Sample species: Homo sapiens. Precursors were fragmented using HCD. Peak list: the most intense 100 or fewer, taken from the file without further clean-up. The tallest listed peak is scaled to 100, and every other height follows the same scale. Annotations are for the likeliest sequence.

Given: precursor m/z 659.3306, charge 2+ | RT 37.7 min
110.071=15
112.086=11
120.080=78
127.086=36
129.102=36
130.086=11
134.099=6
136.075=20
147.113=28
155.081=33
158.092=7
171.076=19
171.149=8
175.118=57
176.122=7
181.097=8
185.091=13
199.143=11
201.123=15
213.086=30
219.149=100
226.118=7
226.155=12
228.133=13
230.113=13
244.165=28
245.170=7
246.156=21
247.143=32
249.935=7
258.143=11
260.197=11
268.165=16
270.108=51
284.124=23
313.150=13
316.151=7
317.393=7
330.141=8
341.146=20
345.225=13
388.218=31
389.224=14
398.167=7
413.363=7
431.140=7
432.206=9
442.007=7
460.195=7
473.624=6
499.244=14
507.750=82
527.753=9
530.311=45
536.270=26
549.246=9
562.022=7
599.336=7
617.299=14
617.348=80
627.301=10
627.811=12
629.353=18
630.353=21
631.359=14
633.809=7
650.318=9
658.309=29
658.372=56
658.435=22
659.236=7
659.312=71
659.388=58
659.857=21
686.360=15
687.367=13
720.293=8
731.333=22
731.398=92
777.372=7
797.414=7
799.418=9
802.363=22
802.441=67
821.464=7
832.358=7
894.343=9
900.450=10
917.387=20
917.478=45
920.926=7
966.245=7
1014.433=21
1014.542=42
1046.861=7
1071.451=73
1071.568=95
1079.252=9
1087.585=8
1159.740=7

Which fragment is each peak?
175.118 (y1 +R), 246.156 (y2 +A), 345.225 (y3 +V), 530.311 (y5 +GQ), 617.348 (y6 +S), 507.750 (y10++), 536.270 (y11++ +G), 247.143 (b2 +VF), 158.092 (y1-NH3), 599.336 (y6-H2O), 499.244 (y10-NH3++), 527.753 (y11-NH3++), 219.149 (a2), 650.318 (precursor-H2O++), 270.108 (internal GPD), 284.124 (internal PDA), 330.141 (internal ANSG), 341.146 (internal GPDA), 398.167 (internal PDAN), 112.086 (imm(R-NH3)), 120.080 (imm(F)), 176.122 (y1 isotope)

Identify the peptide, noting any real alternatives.
VFGPDANSGQVAR - 99%